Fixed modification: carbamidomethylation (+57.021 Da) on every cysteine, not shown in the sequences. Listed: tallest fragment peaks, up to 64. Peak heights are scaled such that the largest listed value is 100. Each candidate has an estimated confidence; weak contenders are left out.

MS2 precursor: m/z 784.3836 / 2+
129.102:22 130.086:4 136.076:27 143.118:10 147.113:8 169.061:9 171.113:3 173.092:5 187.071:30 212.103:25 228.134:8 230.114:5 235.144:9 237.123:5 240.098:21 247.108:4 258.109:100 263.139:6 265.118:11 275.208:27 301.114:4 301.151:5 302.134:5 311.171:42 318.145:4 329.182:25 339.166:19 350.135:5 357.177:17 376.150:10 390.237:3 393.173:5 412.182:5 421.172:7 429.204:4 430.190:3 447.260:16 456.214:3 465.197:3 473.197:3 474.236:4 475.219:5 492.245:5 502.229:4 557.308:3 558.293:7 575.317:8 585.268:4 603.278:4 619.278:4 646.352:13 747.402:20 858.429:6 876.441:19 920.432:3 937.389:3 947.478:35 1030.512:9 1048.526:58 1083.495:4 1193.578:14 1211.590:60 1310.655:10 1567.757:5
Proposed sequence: EGAVYTAETAQGDKK (99%)
Modified residues: none; Chemical formula: C66H106N18O26; Error: +0.1 ppm; Matched intensity: 83%; Backbone bonds with an ion: 13 of 14; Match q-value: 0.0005; From protein: Valine--tRNA ligase (LOC118269317, A0A9R0DXX1); Observed mass: 1566.753 Da; Order not shown by the fragments: E1-G2
Peak identities: {"147.113": "y1", "275.208": "y2", "390.237": "y3", "447.260": "y4", "575.317": "y5", "646.352": "y6", "747.402": "y7", "876.441": "y8", "947.478": "y9", "1048.526": "y10", "1211.590": "y11", "1310.655": "y12", "187.071": "b2", "258.109": "b3", "357.177": "b4", "129.102": "y1-H2O", "130.086": "y1-NH3", "557.308": "y5-H2O", "558.293": "y5-NH3", "858.429": "y8-H2O", "1030.512": "y10-H2O", "1193.578": "y11-H2O", "169.061": "b2-H2O", "240.098": "b3-H2O", "339.166": "b4-H2O", "502.229": "b5-H2O", "603.278": "b6-H2O", "230.114": "a3", "329.182": "a4", "1567.757": "precursor", "143.118": "internal AV-CO", "171.113": "internal AV", "173.092": "internal TA", "228.134": "internal GAV", "235.144": "internal VY-CO", "237.123": "internal YT-CO", "247.108": "internal YT-H2O", "263.139": "internal VY", "265.118": "internal YT", "301.114": "internal QGD", "301.151": "internal TAQ", "302.134": "internal TAE", "430.190": "internal ETAQ", "465.197": "internal YTAE", "136.076": "immonium Y"}

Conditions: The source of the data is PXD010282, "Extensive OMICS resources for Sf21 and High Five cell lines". Species listed for the study: Spodoptera frugiperda and Trichoplusia ni. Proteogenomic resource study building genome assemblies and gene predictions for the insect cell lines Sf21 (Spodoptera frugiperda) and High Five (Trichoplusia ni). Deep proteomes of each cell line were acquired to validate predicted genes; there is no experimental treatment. The protein sample was treated with trypsin for digestion. Peaks come from MaxQuant's processed lists, in which most multiply charged fragments are given as 1+.